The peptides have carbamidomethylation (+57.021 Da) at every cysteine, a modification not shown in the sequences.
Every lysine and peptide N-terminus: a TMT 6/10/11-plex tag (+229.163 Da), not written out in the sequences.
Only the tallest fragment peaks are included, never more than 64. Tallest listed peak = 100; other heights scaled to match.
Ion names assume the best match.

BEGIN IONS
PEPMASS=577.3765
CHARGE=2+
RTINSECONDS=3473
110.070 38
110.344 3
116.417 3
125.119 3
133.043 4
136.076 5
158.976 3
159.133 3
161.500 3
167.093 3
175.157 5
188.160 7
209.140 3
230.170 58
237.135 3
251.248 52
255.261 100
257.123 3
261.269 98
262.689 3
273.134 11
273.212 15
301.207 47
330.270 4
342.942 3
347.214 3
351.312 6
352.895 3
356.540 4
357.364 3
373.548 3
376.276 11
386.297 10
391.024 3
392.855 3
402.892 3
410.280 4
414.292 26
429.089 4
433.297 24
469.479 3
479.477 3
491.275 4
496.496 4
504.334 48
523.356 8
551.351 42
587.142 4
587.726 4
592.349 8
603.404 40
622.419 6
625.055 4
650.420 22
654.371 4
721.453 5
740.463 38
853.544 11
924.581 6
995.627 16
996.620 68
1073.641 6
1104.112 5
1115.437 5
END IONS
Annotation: 110.070 (immonium H); 209.140 (internal HV-CO); 230.170 (whole tag); 237.135 (internal HV); 273.212 (a1); 301.207 (b1); 376.276 (y1); 386.297 (a2); 414.292 (b2); 433.297 (y2); 504.334 (y3); 523.356 (a3); 551.351 (b3); 603.404 (y4); 650.420 (b4); 721.453 (b5); 740.463 (y5); 853.544 (y6)
Sequence: AIHVAGK
Confidence: 99%
PTMs: only the fixed ones
Molecular formula: C47[13C]8H94N12[15N]2O12
Monoisotopic mass: 1152.7385 Da
Precursor error: -0.0 ppm
Intensity explained: 47%
Bonds covered: 6 of 6
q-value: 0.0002
Observed mass: 1152.738 Da
Order not fixed by the main ion series: none

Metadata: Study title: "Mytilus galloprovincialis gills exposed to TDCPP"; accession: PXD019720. The biological source of the sample is Mytilus galloprovincialis. Sample details: run type: fraction series; material: gills; mixed conditions: control, solvent control (acetone) and TDCPP 10 µg/L at 7 and 28 days; extract: high pH reversed-phase peptide fraction; fraction: fraction 7. The proteins had been digested by trypsin. Instrument used: LTQ Orbitrap Elite.